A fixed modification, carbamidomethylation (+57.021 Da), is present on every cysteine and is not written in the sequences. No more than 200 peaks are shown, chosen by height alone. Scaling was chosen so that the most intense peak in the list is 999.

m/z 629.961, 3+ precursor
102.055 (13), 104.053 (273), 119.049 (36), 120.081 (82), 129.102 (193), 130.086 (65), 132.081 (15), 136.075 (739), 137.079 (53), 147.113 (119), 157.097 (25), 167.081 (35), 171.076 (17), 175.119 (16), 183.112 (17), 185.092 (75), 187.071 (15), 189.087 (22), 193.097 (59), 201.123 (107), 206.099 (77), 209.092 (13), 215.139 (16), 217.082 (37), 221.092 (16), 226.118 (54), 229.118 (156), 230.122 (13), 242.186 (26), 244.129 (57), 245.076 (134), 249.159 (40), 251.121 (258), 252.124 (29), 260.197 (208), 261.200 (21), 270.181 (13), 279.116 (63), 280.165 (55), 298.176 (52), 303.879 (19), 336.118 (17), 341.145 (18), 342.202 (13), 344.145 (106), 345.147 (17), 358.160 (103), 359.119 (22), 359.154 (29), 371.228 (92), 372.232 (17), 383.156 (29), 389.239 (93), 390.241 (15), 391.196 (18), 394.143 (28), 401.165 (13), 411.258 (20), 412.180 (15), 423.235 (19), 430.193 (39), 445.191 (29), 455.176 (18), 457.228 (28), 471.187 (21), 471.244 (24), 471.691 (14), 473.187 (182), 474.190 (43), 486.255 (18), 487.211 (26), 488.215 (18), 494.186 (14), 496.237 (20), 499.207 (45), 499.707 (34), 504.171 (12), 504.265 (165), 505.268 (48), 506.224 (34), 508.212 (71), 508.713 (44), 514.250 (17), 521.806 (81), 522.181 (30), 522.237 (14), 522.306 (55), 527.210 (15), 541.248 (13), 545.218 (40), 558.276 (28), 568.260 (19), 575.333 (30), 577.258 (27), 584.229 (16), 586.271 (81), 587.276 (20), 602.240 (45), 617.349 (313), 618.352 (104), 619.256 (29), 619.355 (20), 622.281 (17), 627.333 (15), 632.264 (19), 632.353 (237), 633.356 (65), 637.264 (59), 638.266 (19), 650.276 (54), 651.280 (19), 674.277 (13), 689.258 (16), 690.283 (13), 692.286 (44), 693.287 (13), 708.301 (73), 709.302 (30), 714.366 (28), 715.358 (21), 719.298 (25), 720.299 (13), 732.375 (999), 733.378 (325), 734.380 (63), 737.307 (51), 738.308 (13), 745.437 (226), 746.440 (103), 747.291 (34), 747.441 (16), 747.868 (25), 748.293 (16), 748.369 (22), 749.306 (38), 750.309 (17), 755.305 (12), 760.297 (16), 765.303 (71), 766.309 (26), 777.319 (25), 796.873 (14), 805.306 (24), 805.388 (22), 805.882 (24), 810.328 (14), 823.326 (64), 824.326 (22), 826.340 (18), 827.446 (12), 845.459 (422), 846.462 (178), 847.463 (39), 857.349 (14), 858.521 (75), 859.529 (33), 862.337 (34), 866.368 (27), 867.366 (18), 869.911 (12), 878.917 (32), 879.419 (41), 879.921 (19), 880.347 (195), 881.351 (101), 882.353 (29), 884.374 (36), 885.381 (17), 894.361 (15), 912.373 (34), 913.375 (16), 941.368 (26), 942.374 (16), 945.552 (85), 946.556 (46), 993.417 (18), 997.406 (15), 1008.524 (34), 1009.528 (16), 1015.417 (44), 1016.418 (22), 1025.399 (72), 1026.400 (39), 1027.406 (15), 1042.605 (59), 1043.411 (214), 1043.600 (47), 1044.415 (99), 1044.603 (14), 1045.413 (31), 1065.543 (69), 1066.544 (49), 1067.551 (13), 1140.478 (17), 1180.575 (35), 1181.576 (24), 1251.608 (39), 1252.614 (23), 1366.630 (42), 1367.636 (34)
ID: MFDKN(deam)ADGYIDLDELK 99%
Mods: deamidation on N5
Calculated monoisotopic mass: 1886.8608 Da
Share of listed intensity explained: 70%
Cleavages seen: 15 of 15
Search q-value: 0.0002
Precursor neutral mass: 1886.861 Da
Residues whose order the peaks leave open: none
Matched peaks: 147.113 is y1 +K | 260.197 is y2 +L | 389.239 is y3 +E | 504.265 is y4 +D | 617.349 is y5 +L | 732.375 is y6 +D | 845.459 is y7 +I | 423.235 is y7^2+ | 1008.524 is y8 +Y | 1065.543 is y9 +G | 1180.575 is y10 +D | 1251.608 is y11 +A | 1366.630 is y12 +N(deam) | 747.868 is y13^2+ +K | 805.388 is y14^2+ +D | 878.917 is y15^2+ +F | 279.116 is b2 +MF | 394.143 is b3 +D | 522.237 is b4 +K | 637.264 is b5 +N(deam) | 708.301 is b6 +A | 823.326 is b7 +D | 880.347 is b8 +G | 1043.411 is b9 +Y | 129.102 is y1-H2O | 130.086 is y1-NH3 | 242.186 is y2-H2O | 371.228 is y3-H2O | 486.255 is y4-H2O | 714.366 is y6-H2O | 827.446 is y7-H2O | 796.873 is y14-NH3^2+ | 869.911 is y15-H2O^2+ | 619.256 is b5-H2O | 862.337 is b8-H2O | 1025.399 is b9-H2O | 251.121 is a2 | 1015.417 is a9 | 187.071 is internal N(deam)A | 193.097 is internal GY-CO | 201.123 is internal ID-CO | 217.082 is internal DE-CO | 221.092 is internal GY | 229.118 is internal ID | 244.129 is internal DK | 245.076 is internal DE | 336.118 is internal DGY | 342.202 is internal IDL | 344.145 is internal DLD | 358.160 is internal LDE | 359.119 is internal N(deam)ADG | 359.154 is internal DKN(deam) | 391.196 is internal FDK | 430.193 is internal DKN(deam)A | 457.228 is internal IDLD | 471.244 is internal LDEL | 473.187 is internal DLDE | 505.268 is internal YIDL | 506.224 is internal FDKN(deam) | 102.055 is immonium E | 104.053 is immonium M | 120.081 is immonium F | 136.075 is immonium Y | 137.079 is immonium Y M+1 | 230.122 is internal ID M+1 | 252.124 is a2 M+1 | 261.200 is y2 M+1 | 345.147 is internal DLD M+1 | 372.232 is y3-H2O M+1 | 390.241 is y3 M+1 | 474.190 is internal DLDE M+1 | 618.352 is y5 M+1 | 619.355 is y5 M+2 | 638.266 is b5 M+1 | 709.302 is b6 M+1 | 733.378 is y6 M+1 | 734.380 is y6 M+2 | 748.369 is y13^2+ M+1 | 824.326 is b7 M+1 | 846.462 is y7 M+1 | 847.463 is y7 M+2 | 879.419 is y15^2+ M+1 | 879.921 is y15^2+ M+2 | 881.351 is b8 M+1 | 882.353 is b8 M+2 | 1009.528 is y8 M+1 | 1016.418 is a9 M+1 | 1026.400 is b9-H2O M+1 | 1027.406 is b9-H2O M+2 | 1044.415 is b9 M+1 | 1045.413 is b9 M+2 | 1066.544 is y9 M+1 | 1067.551 is y9 M+2 | 1181.576 is y10 M+1 | 1252.614 is y11 M+1 | 1367.636 is y12 M+1

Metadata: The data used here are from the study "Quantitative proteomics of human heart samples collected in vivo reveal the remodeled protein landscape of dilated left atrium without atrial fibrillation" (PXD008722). This sample is of Homo sapiens origin. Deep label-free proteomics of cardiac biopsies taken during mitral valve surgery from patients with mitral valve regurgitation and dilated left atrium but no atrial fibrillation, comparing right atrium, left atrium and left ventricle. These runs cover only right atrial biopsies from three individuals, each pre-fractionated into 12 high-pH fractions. Recorded for this sample: material: right atrium biopsy; clinical group: mitral valve regurgitation; fraction: 3. The peptides result from digestion with trypsin. The instrument was Q Exactive, and the fragmentation method was HCD.